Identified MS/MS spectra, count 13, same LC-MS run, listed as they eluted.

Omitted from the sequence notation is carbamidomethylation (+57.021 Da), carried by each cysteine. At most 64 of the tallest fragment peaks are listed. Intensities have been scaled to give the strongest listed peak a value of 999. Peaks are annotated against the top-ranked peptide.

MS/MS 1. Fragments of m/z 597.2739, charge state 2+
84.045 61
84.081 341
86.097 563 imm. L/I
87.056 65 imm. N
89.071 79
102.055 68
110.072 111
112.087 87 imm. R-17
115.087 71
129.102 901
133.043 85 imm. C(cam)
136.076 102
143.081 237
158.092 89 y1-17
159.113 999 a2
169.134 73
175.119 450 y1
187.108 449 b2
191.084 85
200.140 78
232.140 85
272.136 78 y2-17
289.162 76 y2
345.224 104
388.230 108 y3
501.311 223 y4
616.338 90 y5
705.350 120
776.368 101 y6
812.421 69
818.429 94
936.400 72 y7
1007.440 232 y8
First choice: SVACCDLVNR
Assignment confidence: 0.99
Competing matches: none

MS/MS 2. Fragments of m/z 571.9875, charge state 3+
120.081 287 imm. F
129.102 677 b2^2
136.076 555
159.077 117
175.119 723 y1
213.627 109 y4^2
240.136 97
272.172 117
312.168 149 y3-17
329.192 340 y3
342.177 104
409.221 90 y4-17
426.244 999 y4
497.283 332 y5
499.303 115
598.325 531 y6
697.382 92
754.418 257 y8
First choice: KKPM[+15.9949]AGFIAGVTAPPGR
Assignment confidence: 0.90
Competing matches: none

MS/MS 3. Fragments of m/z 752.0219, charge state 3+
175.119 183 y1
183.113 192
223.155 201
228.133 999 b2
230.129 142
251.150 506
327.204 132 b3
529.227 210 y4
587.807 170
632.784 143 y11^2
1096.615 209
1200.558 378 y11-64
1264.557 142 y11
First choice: LNVEYVSANPTGPM[+15.9949]HVGHCR
Assignment confidence: 0.90
Competing matches: none

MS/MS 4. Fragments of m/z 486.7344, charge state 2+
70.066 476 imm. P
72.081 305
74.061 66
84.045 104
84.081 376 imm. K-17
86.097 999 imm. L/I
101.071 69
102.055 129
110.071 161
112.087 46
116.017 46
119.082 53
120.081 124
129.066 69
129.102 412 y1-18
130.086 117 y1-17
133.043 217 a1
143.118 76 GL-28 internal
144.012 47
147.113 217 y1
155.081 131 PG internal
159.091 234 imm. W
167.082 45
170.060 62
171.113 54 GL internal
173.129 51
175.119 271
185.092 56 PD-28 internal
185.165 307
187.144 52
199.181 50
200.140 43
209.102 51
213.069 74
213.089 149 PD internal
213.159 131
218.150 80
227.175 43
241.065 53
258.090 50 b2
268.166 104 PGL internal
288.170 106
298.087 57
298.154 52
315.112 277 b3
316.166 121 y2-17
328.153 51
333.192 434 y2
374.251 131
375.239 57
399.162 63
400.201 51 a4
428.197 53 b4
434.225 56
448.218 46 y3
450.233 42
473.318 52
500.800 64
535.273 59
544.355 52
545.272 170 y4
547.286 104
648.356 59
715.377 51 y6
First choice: CPGLPDWK
Assignment confidence: 0.99
Competing matches: none

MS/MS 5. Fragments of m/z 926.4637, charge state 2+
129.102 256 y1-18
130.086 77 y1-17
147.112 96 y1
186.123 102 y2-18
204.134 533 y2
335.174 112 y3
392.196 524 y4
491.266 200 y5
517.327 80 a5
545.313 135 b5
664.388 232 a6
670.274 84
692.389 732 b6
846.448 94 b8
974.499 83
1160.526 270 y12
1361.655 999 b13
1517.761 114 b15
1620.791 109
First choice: ARAFVFPGQGSQDVGMGK
Assignment confidence: 0.90
Competing matches: none

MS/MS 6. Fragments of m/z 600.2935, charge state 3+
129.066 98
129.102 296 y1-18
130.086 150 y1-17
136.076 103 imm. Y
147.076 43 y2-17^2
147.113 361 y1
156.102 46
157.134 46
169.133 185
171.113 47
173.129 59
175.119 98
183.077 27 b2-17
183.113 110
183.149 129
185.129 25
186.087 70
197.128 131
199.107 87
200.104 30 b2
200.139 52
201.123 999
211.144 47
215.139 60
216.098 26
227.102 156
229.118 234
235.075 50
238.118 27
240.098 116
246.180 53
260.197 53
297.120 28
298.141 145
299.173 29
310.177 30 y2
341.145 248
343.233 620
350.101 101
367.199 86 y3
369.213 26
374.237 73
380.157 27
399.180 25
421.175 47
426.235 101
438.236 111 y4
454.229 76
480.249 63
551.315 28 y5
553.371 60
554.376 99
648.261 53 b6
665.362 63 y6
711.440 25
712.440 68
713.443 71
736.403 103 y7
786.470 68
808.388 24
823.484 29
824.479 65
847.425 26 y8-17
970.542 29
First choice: AQSM[+15.9949]DVLSSQANLAGYK
Assignment confidence: 0.99
Competing matches: none

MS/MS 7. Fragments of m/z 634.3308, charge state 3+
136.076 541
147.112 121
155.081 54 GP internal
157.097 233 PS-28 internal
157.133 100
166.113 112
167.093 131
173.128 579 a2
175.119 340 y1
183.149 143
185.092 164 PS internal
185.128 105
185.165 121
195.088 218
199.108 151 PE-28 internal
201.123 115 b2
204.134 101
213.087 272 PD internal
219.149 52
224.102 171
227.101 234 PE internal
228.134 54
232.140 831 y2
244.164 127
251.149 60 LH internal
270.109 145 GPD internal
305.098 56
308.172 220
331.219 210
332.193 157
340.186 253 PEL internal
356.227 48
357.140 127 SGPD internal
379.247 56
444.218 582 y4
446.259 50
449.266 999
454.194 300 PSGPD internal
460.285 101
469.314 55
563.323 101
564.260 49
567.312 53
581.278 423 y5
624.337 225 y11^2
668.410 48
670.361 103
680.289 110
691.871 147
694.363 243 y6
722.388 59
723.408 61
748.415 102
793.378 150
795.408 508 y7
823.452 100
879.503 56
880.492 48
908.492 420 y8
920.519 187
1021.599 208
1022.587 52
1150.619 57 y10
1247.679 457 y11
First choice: SLPSGPDPELLTLHPDGR
Assignment confidence: 0.99
Competing matches: none

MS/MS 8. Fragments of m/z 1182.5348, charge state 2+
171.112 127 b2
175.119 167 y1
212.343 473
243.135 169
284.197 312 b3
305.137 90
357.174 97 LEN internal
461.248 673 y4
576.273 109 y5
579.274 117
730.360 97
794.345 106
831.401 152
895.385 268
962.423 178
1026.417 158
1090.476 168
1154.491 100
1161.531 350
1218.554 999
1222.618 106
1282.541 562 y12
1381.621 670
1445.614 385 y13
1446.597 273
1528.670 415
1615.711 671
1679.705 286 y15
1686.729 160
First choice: GLLENSASFYGSQMTAMDNATR
Assignment confidence: 0.90
Competing matches: none

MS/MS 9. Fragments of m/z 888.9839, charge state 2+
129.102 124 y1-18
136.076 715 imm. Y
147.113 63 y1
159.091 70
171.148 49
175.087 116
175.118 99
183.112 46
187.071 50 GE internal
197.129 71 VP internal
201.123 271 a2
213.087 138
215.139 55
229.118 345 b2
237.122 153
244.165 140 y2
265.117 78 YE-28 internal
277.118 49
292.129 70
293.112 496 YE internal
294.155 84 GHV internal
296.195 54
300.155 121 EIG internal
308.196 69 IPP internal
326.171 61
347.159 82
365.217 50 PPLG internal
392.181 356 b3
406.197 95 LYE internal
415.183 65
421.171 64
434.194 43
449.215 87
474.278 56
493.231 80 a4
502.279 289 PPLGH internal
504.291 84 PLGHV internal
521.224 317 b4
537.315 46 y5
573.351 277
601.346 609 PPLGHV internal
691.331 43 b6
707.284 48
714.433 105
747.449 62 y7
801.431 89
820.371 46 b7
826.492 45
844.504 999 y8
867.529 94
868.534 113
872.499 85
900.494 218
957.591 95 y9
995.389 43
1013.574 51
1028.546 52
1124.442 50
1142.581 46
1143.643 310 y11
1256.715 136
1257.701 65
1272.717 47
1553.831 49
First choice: DLYEIGEIPPLGHVPK
Assignment confidence: 0.99
Competing matches: none

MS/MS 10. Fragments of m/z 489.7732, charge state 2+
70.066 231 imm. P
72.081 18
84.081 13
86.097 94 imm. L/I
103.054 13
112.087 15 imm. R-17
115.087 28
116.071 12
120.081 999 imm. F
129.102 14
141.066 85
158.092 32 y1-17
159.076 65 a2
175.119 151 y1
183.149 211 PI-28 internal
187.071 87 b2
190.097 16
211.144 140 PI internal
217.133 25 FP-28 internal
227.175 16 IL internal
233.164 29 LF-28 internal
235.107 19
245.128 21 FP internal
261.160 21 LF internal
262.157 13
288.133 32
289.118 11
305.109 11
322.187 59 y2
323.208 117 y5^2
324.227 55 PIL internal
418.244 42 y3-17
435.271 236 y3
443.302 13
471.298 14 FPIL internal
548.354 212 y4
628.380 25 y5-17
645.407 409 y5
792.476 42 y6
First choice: ADFPILFR
Assignment confidence: 0.99
Competing matches: none

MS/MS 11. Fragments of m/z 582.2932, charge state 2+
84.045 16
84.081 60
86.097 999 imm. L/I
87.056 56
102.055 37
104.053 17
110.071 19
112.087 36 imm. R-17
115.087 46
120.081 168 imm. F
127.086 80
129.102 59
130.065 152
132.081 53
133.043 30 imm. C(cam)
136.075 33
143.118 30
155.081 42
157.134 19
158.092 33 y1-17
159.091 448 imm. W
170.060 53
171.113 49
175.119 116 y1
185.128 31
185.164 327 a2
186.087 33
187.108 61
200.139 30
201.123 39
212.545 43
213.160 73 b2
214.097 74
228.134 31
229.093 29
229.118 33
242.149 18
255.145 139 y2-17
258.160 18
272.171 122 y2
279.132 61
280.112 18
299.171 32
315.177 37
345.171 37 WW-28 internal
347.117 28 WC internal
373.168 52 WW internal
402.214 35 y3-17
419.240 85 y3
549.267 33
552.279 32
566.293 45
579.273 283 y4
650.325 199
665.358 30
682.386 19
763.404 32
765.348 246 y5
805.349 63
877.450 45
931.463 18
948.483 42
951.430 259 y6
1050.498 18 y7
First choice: IVWWCFPR
Assignment confidence: 0.99
Competing matches: none

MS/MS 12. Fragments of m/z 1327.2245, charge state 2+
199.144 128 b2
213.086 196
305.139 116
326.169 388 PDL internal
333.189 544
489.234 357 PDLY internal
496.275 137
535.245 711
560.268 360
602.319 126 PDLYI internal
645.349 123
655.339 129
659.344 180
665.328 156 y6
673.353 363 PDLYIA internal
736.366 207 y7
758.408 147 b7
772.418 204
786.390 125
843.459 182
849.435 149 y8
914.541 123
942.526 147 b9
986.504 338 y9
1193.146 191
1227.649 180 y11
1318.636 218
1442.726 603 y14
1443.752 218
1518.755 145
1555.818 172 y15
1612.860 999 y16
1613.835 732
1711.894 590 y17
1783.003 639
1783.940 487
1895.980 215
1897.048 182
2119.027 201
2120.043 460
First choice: VVAPDLYIAVGISGAIQHLAGMKDSK
Assignment confidence: 0.90
Competing matches: none

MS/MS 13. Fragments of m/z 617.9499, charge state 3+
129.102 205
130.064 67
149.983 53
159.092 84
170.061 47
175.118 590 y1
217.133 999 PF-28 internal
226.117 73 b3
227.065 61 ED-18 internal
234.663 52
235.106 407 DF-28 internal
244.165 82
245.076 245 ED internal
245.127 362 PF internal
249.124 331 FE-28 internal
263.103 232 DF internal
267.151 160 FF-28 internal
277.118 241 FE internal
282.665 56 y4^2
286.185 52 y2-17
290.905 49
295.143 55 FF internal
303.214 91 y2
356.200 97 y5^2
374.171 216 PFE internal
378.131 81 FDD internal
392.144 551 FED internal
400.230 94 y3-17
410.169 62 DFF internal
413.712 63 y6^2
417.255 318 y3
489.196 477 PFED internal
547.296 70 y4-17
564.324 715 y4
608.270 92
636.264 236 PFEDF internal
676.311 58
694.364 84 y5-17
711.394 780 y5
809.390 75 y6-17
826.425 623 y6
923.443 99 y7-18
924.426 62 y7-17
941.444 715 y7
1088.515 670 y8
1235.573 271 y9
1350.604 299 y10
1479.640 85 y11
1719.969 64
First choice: GAPFEDFFDDFFNKR
Assignment confidence: 0.99
Competing matches: none

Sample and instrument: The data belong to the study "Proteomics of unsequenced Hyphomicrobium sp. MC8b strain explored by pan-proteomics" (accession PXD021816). Sample: Hyphomicrobium sp. MC8b. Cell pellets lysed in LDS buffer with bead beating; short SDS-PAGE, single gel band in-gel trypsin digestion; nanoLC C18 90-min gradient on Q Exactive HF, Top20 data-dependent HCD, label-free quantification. Sample details: strain: MC8b; material: cells; medium: mineral minimal medium; time: exponential phase; genome: PRJEB40967. Enzyme used for proteolysis: trypsin. Instrument | Q Exactive HF.